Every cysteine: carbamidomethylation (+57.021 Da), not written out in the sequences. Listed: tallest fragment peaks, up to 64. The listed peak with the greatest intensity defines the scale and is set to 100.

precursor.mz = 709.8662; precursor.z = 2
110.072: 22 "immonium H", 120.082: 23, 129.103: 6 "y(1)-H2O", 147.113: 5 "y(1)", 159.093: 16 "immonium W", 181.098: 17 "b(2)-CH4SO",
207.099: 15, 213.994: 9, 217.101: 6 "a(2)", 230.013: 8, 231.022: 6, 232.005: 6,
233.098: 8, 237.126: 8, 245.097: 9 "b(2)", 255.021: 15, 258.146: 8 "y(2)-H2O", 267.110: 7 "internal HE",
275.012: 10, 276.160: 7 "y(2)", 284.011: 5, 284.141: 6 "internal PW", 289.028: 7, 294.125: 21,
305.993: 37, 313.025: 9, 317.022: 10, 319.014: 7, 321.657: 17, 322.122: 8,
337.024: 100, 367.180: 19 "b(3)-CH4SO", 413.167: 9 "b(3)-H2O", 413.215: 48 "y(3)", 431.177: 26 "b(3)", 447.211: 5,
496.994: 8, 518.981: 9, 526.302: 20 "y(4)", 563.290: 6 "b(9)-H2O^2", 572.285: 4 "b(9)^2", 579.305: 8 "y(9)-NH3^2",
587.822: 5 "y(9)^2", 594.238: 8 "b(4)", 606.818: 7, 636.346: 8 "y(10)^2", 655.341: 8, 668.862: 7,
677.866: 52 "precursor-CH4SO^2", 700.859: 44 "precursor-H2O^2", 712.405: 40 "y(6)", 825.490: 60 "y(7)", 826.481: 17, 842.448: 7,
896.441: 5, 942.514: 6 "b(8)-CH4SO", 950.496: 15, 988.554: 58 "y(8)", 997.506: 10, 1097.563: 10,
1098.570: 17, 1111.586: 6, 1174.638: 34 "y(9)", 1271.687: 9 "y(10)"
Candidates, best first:
#1 M[+15.9949]PWYLSVIHEK - confident
Elemental formula: C67H99N15O17S
Share of listed intensity explained: 55%
Backbone bonds with an ion: 9 of 10
From protein: Coiled-coil domain-containing protein 27 (CCDC27, Q2M243)
Order not fixed by the main ion series: S6-V7

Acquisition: Sample species: Homo sapiens. The digestion used trypsin. Fragmentation mode: HCD.